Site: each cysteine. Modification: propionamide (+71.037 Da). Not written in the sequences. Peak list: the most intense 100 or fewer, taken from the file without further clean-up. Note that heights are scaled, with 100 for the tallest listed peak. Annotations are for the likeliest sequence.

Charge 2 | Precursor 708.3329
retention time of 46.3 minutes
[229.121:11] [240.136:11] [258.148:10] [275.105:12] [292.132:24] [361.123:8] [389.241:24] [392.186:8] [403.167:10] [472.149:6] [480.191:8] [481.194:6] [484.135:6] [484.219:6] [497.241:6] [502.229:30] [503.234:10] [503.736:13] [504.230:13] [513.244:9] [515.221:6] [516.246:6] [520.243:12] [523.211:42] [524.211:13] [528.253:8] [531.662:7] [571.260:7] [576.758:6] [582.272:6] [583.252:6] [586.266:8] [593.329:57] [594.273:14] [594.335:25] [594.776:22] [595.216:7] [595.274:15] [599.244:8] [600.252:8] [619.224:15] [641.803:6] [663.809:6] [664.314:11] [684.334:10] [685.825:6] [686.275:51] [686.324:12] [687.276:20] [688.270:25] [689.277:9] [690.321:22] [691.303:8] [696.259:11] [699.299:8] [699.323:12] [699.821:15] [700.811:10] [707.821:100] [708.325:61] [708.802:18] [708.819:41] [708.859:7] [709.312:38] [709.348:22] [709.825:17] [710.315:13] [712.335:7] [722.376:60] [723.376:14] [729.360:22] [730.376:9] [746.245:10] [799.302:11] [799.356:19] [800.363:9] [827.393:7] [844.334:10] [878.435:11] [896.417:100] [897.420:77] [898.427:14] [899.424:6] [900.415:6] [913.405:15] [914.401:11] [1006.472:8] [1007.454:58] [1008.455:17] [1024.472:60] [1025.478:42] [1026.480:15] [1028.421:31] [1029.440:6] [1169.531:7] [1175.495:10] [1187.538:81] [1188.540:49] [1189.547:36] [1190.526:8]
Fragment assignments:
mz,ion
389.241,y3
593.329,y5
722.376,y6
896.417,y7
1024.472,y8
1187.538,y9
594.273,y9++
229.121,b2
392.186,b3
520.243,b4
258.148,y2-H2O
1006.472,y8-H2O
1007.454,y8-NH3
503.736,y8-H2O++
504.230,y8-NH3++
1169.531,y9-H2O
502.229,b4-H2O
699.323,parent-H2O++
699.821,parent-NH3++
292.132,internal-YQ
503.234,b4-H2O M+1
594.335,y5 M+1
723.376,y6 M+1
897.420,y7 M+1
898.427,y7 M+2
899.424,y7 M+3
1008.455,y8-NH3 M+1
1025.478,y8 M+1
1026.480,y8 M+2
1188.540,y9 M+1
1189.547,y9 M+2
Possible identities:
1. VEYQCEGFLEK (0.99)
Mods: only the fixed ones | Molecular formula: C63H94N14O21S | Matched intensity: 48% | Backbone bonds with an ion: 6 of 10 | Organism: Homo sapiens | Stretches of unproven order: V1-E2, G7-F8, L9-K11

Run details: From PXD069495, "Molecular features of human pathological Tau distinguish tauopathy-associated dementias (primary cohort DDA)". The specimen is from Homo sapiens. Cleavage enzyme: trypsin. Data acquired on timsTOF Pro.